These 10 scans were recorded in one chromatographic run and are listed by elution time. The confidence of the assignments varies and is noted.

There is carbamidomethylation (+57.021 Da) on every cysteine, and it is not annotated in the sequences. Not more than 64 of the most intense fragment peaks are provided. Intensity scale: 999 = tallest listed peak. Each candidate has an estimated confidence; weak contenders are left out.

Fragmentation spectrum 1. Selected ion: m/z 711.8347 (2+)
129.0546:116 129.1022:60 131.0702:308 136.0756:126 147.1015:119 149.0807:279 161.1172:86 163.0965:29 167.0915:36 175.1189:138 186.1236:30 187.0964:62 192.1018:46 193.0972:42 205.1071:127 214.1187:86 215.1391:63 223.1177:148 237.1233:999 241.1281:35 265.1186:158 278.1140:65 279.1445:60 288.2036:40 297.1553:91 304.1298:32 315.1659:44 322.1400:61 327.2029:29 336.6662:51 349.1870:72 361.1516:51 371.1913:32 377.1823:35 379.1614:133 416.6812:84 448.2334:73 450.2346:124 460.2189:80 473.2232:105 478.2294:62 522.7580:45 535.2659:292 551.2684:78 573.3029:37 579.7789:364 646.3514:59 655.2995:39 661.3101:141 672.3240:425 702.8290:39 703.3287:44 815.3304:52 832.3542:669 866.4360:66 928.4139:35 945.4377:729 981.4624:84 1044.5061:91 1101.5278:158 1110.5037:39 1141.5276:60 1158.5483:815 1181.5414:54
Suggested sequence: TYGGVLCHSCLR
Reliability: 99%
Matched peaks:
m/z 237.1233: a2
m/z 1158.5483: y10
m/z 945.4377: y7
m/z 832.3542: y6
m/z 672.3240: y5
m/z 579.7789: y10(2+)
m/z 535.2659: y4
m/z 265.1186: b2
m/z 1101.5278: y9
m/z 661.3101: y11(2+)
m/z 175.1189: y1
m/z 379.1614: b4
m/z 136.0756: Imm-Y
m/z 450.2346: a5
m/z 473.2232: y7(2+)
m/z 1044.5061: y8
m/z 214.1187: int GGV
m/z 416.6812: y6(2+)
m/z 460.2189: b5-18
m/z 551.2684: y9(2+)
m/z 448.2334: y3
m/z 278.1140: int YGG
m/z 478.2294: b5
m/z 322.1400: b3
m/z 1141.5276: y10-17
m/z 815.3304: y6-17
m/z 361.1516: b4-18
m/z 522.7580: y8(2+)
m/z 703.3287: precursor-18(2+) iso1
m/z 288.2036: y2
m/z 655.2995: y5-17
m/z 702.8290: precursor-18(2+)
m/z 573.3029: b6-18
m/z 928.4139: y7-17
m/z 377.1823: int YGGV
m/z 304.1298: b3-18
m/z 327.2029: int GGVL

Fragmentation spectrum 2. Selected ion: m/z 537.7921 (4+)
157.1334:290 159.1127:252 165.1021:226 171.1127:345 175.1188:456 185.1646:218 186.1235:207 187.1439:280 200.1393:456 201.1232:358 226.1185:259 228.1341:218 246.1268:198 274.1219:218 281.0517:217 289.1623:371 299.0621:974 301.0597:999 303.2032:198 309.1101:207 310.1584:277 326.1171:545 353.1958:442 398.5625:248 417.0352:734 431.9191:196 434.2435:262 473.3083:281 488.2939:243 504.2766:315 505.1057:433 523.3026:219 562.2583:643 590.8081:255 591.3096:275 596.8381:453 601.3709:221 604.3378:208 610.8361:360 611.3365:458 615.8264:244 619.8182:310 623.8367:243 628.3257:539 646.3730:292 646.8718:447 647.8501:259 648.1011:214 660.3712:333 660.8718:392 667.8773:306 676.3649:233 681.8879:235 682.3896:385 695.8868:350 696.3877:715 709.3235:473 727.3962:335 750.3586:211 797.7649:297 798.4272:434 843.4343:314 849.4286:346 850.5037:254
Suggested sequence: FQM(+15.99)KKVLCLSVAVGHVGMK
Reliability: 60%
Matched peaks:
m/z 628.3257: y6
m/z 798.4272: y8
m/z 727.3962: y7
m/z 434.2435: y4

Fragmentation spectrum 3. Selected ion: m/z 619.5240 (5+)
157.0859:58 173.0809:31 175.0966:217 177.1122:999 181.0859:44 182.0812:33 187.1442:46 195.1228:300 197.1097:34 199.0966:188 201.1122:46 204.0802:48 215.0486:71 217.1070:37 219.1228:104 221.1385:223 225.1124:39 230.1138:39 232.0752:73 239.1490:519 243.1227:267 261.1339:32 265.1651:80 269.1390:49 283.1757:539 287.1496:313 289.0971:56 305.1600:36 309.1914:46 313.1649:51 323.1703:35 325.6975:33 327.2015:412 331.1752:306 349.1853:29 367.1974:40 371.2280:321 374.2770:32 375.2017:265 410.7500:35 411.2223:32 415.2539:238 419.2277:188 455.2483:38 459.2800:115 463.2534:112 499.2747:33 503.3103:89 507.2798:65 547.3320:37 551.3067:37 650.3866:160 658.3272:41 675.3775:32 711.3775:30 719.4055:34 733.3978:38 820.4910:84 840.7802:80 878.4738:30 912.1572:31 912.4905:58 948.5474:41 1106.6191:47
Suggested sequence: ACGATIVNRTEELTEKDVGTGAGLFEVKK
Reliability: 90%
Matched peaks:
m/z 650.3866: y5
m/z 820.4910: y7
m/z 840.7802: y23(3+)
m/z 232.0752: b2
m/z 912.4905: y25(3+) iso1
m/z 289.0971: b3
m/z 204.0802: a2
m/z 1106.6191: y11
m/z 948.5474: y9
m/z 410.7500: y7(2+)
m/z 325.6975: y5(2+)
m/z 374.2770: y3
m/z 912.1572: y25(3+)
m/z 878.4738: y24(3+)

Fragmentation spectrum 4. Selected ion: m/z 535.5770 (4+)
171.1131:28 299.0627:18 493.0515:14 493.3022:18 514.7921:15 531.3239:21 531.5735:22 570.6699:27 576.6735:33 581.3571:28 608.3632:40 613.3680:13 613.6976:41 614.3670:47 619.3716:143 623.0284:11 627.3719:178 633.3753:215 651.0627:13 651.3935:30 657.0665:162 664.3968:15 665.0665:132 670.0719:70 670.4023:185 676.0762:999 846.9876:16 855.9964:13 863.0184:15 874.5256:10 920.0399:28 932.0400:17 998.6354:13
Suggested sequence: IGINGFGRIGRLVLRAAIDK
Reliability: 90%
Matched peaks:
m/z 676.0762: y19(3+)
m/z 657.0665: y18(3+)
m/z 619.3716: y17(3+)
m/z 665.0665: b19(3+)
m/z 920.0399: y17-17(2+)
m/z 171.1131: b2
m/z 581.3571: y16(3+)
m/z 531.5735: precursor-17(4+) iso1
m/z 531.3239: precursor-17(4+)
m/z 493.3022: y18(4+) iso1
m/z 863.0184: y16-17(2+)
m/z 493.0515: y18(4+)
m/z 998.6354: y9
m/z 874.5256: b17-17(2+)

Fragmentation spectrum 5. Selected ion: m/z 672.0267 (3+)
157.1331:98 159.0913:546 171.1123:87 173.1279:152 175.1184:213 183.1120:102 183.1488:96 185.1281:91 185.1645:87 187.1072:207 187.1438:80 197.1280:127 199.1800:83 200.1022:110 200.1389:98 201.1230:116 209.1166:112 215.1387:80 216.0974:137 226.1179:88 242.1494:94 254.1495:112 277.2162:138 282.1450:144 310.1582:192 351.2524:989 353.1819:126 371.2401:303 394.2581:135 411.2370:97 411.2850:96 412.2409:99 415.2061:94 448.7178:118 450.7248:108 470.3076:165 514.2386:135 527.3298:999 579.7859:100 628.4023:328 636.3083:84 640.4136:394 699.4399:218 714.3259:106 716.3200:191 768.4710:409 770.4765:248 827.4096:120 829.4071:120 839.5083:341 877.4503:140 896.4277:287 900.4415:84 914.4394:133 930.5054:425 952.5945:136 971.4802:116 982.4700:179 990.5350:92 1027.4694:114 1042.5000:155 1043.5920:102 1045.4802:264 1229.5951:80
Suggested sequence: SQESGGGLIAAICAAPTVLAK
Reliability: 90%
Matched peaks:
m/z 930.5054: y9
m/z 628.4023: y6
m/z 770.4765: y8
m/z 699.4399: y7
m/z 716.3200: b8
m/z 216.0974: b2
m/z 829.4071: b9
m/z 971.4802: b11
m/z 201.1230: y2-17
m/z 1043.5920: y10
m/z 200.1389: y2-18
m/z 900.4415: b10

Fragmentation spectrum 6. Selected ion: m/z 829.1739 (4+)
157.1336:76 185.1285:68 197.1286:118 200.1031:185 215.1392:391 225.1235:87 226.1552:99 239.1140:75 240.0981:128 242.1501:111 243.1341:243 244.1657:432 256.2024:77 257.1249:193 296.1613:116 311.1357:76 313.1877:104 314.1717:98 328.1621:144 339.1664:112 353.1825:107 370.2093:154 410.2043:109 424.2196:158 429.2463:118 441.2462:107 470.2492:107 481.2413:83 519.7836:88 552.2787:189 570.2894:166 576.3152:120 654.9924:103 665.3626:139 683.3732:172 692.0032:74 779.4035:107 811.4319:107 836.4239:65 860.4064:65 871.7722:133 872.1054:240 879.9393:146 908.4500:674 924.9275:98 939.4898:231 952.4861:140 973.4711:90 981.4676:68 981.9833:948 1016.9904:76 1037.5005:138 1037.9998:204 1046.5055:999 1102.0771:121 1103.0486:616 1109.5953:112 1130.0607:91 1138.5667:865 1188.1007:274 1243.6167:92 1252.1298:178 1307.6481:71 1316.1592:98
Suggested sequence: ELAQQIQQVAIEFGSNTHVRNTCIFGGAPK
Reliability: 99%
Matched peaks:
m/z 1046.5055: y19(2+)
m/z 981.9833: y18(2+)
m/z 1138.5667: y21(2+)
m/z 908.4500: y17(2+)
m/z 1103.0486: y20(2+)
m/z 244.1657: y2
m/z 215.1392: a2
m/z 1188.1007: y22(2+)
m/z 243.1341: b2
m/z 939.4898: b8
m/z 1037.9998: y19-17(2+)
m/z 257.1249: int QQ
m/z 552.2787: b5-18
m/z 200.1031: int AQ
m/z 1252.1298: y23(2+)
m/z 683.3732: b6
m/z 570.2894: b5
m/z 424.2196: b4-18
m/z 370.2093: int QQI
m/z 879.9393: y16(2+)
m/z 328.1621: int AQQ
m/z 665.3626: b6-18
m/z 1037.5005: y19-18(2+)
m/z 576.3152: y6
m/z 429.2463: y5
m/z 296.1613: b3-18
m/z 1109.5953: b10
m/z 242.1501: int QI
m/z 441.2462: int LAQQ
m/z 779.4035: y14(2+)
m/z 811.4319: b7
m/z 313.1877: int LAQ
m/z 654.9924: y18(3+)
m/z 226.1552: y2-18
m/z 314.1717: b3
m/z 1316.1592: y24(2+)
m/z 1243.6167: y23-17(2+)
m/z 1130.0607: y21-17(2+)
m/z 973.4711: y18-17(2+)
m/z 225.1235: b2-18
m/z 157.1336: int LA-28
m/z 239.1140: int TH
m/z 1307.6481: y24-17(2+)
m/z 185.1285: int LA
m/z 836.4239: y15(2+)

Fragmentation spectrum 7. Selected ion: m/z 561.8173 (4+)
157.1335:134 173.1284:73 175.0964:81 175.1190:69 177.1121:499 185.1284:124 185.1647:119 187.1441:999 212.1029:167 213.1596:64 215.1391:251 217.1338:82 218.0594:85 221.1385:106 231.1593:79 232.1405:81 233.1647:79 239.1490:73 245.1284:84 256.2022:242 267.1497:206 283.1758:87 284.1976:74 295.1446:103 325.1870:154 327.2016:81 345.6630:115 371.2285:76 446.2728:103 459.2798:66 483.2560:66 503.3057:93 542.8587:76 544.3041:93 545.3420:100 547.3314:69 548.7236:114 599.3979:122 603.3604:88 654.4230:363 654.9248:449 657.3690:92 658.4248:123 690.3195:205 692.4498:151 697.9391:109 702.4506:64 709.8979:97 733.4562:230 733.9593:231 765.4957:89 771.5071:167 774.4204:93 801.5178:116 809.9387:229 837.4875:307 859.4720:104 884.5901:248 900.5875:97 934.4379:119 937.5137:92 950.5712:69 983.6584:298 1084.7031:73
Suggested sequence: GCIVDANMSVLALVVLKKGEK
Reliability: 90%
Matched peaks:
m/z 692.4498: y13(2+)
m/z 599.3979: y11(2+)
m/z 801.5178: y7
m/z 900.5875: y8
m/z 218.0594: b2
m/z 542.8587: y10(2+)
m/z 1084.7031: y10
m/z 702.4506: y6

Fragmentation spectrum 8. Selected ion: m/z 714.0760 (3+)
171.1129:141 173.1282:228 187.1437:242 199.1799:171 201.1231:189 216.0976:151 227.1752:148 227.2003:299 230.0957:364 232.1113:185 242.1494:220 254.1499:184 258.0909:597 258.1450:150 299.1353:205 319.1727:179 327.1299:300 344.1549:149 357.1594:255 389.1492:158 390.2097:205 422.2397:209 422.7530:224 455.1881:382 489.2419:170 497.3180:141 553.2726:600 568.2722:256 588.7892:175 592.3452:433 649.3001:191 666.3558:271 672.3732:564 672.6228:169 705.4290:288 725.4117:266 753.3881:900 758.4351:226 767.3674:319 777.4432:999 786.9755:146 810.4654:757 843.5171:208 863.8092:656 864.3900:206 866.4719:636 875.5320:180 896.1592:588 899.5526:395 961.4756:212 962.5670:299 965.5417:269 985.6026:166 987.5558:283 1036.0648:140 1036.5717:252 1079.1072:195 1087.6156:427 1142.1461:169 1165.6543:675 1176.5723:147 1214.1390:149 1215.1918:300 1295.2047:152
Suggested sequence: (-17.03)-QGSAQIQALGKLSGILGIFQK
Reliability: 90%
Matched peaks:
m/z 592.3452: y5
m/z 455.1881: b5
m/z 767.3674: b8
m/z 327.1299: b4
m/z 962.5670: y9
m/z 705.4290: y6
m/z 568.2722: b6
m/z 422.2397: y3
m/z 843.5171: y16(2+)
m/z 299.1353: a4
m/z 875.5320: y8
m/z 258.1450: y2-17
m/z 786.9755: y15(2+)

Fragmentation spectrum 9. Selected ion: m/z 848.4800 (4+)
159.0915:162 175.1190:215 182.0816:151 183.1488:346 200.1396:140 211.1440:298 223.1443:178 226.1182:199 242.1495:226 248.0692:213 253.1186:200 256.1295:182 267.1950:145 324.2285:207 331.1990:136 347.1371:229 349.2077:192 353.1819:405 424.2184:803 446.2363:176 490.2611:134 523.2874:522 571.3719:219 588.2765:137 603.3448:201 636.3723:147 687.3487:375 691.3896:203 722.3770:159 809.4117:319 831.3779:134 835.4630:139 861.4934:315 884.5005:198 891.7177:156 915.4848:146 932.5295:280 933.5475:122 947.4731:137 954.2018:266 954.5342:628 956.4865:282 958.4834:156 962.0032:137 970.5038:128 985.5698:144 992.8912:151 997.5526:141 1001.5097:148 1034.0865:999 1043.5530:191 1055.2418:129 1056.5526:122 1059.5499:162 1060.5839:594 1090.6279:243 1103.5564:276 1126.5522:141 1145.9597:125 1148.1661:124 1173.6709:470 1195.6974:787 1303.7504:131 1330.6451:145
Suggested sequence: SCVIAGVVSQPILPTASALRLVVGNWVLQSQK
Reliability: 90%
Matched peaks:
m/z 1034.0865: y19(2+)
m/z 1195.6974: y22(2+)
m/z 687.3487: b7
m/z 1090.6279: y20(2+)
m/z 347.1371: b3
m/z 242.1495: int IAG
m/z 248.0692: b2
m/z 324.2285: int PIL
m/z 603.3448: y5
m/z 1059.5499: y9
m/z 159.0915: Imm-W
m/z 1001.5097: b10
m/z 588.2765: b6
m/z 490.2611: y4

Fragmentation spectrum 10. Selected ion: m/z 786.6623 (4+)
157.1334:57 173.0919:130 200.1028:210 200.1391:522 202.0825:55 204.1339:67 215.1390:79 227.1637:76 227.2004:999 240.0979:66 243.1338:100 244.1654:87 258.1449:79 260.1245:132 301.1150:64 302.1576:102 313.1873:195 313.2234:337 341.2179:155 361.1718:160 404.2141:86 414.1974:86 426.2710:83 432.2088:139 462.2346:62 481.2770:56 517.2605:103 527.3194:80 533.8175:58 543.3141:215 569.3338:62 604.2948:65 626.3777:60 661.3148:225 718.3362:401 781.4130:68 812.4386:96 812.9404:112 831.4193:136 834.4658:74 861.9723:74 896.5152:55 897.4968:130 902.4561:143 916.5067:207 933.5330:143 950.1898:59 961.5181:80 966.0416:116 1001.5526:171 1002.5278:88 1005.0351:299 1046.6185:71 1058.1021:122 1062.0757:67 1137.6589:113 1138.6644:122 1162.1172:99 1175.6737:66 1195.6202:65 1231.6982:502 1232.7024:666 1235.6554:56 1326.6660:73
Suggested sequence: SSSGLIEFSNISQAVLAIMKCNHLPIEGK
Reliability: 90%
Matched peaks:
m/z 1005.0351: y18(2+)
m/z 543.3141: y5
m/z 432.2088: b5
m/z 897.4968: y16(2+)
m/z 812.9404: y14(2+) iso1
m/z 1162.1172: y21(2+)
m/z 812.4386: y14(2+)
m/z 414.1974: b5-18
m/z 404.2141: a5
m/z 961.5181: y17(2+)
m/z 861.9723: y15(2+)
m/z 1326.6660: y11
m/z 204.1339: y2
m/z 1195.6202: y10
m/z 301.1150: b4-18
m/z 1235.6554: y22(2+)

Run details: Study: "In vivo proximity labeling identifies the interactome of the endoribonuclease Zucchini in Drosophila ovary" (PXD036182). Sample source (organism): Drosophila melanogaster. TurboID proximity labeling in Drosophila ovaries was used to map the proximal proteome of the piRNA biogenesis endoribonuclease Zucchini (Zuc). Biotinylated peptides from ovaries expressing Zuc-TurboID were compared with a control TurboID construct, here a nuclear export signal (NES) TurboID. The sample: material: ovary; genotype: transgenic Zucchini-TurboID; treatment: bait: Zucchini-TurboID; extract: streptavidin-enriched biotinylated peptides. Proteins were digested with trypsin. The instrument was Orbitrap Eclipse, and the fragmentation method was HCD.